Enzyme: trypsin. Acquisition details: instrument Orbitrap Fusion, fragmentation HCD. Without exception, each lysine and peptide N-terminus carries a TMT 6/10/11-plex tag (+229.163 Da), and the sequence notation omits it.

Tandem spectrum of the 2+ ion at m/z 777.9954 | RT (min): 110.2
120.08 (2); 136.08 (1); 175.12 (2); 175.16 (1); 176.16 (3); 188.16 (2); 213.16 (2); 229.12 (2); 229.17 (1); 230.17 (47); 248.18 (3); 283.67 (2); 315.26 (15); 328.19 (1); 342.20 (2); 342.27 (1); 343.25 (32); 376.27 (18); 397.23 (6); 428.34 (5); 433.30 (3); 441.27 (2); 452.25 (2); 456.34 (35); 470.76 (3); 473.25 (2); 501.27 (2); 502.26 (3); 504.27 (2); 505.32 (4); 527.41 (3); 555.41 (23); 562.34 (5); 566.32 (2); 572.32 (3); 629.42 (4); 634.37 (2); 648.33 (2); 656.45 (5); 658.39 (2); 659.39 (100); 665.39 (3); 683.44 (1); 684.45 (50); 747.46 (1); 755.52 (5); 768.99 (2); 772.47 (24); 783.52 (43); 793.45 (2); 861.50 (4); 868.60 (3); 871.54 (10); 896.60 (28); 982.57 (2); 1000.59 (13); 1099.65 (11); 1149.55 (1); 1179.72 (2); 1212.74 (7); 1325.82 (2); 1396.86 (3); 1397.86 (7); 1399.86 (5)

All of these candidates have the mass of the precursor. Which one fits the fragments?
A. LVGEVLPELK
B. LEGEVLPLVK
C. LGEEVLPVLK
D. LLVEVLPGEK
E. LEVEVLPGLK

D fits best. In terms of matched b and y ions, the counts are 4 for A, 4 for B, 4 for C, 16 for D and 4 for E.

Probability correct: 99%
What each peak is:
213.16 int LV
229.12 int VE
230.17 cleaved tag
315.26 a1
328.19 int VEV
342.20 int LVE
343.25 b1
376.27 y1
428.34 a2
441.27 int LVEV
456.34 b2
505.32 y2
527.41 a3
555.41 b3
562.34 y3
656.45 a4
659.39 y4
684.45 b4
755.52 a5
768.99 precursor-H2O^2+
772.47 y5
783.52 b5
868.60 a6
871.54 y6
896.60 b6
982.57 y7-H2O
1000.59 y7
1099.65 y8
1179.72 b9
1212.74 y9